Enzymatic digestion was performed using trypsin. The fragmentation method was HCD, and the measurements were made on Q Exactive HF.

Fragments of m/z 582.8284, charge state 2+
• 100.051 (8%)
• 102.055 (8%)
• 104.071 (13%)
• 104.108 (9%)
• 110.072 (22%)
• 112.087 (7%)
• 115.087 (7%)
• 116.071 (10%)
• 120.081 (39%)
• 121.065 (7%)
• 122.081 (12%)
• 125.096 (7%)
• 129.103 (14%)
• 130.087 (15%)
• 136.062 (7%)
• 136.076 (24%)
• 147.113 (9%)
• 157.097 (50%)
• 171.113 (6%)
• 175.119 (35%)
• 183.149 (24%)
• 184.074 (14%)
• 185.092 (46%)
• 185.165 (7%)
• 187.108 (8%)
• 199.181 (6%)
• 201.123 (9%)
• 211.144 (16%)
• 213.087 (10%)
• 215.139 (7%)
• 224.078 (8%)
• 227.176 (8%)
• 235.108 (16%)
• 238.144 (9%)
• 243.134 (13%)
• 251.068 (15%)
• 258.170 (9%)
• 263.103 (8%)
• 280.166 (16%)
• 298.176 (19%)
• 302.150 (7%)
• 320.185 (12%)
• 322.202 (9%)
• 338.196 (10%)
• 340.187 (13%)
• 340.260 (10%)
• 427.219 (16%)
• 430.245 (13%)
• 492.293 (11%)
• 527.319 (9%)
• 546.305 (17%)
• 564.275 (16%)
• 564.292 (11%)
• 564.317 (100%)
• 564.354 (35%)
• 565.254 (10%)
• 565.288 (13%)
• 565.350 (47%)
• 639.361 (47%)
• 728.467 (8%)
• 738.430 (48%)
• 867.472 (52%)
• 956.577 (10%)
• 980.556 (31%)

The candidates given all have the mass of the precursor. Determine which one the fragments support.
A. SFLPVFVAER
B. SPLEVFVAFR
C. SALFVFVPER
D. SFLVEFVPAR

B, SPLEVFVAFR.

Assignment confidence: almost certain
Interpreted peaks: y7 867.472 | a2 157.097 | y6 738.430 | y5 639.361 | b2 185.092 | imm(F) 120.081 | y1 175.119 | y8 980.556 | b3 298.176 | b4 427.219 | b3-H2O 280.166 | int PLE 340.187 | y5++ 320.185 | y4 492.293 | imm(E) 102.055 | imm(R-NH3) 112.087